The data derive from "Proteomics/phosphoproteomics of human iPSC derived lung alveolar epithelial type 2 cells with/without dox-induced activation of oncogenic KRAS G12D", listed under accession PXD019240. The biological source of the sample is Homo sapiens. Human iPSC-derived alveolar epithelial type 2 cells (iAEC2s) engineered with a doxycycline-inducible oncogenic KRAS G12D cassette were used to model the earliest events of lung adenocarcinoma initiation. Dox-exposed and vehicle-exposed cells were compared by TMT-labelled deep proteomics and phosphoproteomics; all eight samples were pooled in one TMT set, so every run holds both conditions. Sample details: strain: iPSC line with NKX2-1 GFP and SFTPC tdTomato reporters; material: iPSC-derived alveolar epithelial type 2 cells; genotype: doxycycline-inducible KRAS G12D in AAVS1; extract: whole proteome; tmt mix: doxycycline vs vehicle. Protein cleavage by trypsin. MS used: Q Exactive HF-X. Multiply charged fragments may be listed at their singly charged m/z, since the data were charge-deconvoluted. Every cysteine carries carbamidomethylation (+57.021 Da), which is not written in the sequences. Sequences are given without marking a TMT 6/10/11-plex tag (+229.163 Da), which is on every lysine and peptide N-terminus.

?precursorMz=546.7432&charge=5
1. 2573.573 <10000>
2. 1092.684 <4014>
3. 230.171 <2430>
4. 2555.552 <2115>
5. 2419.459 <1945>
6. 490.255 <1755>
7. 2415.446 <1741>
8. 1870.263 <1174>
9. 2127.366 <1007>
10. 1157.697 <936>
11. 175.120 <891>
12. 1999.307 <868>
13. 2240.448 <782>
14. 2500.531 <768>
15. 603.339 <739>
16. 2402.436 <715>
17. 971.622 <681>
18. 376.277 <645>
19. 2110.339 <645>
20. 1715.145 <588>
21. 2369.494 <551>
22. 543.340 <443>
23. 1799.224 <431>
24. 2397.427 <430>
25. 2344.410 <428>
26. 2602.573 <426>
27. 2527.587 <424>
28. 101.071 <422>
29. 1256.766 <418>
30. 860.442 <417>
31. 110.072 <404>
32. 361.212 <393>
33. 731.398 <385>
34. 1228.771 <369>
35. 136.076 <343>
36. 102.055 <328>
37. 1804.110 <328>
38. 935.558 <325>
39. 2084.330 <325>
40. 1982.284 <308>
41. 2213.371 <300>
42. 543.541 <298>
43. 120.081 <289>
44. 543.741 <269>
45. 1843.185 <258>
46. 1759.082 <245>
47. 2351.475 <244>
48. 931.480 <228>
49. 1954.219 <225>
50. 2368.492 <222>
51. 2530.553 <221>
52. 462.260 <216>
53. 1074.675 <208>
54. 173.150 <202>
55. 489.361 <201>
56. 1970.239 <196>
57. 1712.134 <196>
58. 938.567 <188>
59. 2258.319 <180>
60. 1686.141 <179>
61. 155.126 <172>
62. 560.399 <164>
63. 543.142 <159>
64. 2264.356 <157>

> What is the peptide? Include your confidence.
MEIQEAIKKPLTQKR - 0.99

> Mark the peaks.
- y1+, 175.12
- y6+, 971.62
- y8+, 1686.14
- y9+, 1799.22
- y10+, 1870.26
- y11+, 1999.31
- y12+, 2127.37
- y13+, 2240.45
- y14+, 2369.49
- b1+, 361.21
- b2+, 490.26
- b3+, 603.34
- b4+, 731.40
- b5+, 860.44
- b6+, 931.48
- b9+, 1759.08
- y11-NH3+, 1982.28
- y12-NH3+, 2110.34
- y14-H2O+, 2351.48
- a2+, 462.26
- p-H2O^5, 543.14
- p-NH3^5, 543.34
- Q immonium, 101.07
- E immonium, 102.06
- tag ion, 230.17
- p-NH3^5 M+1, 543.54
- p-NH3^5 M+2, 543.74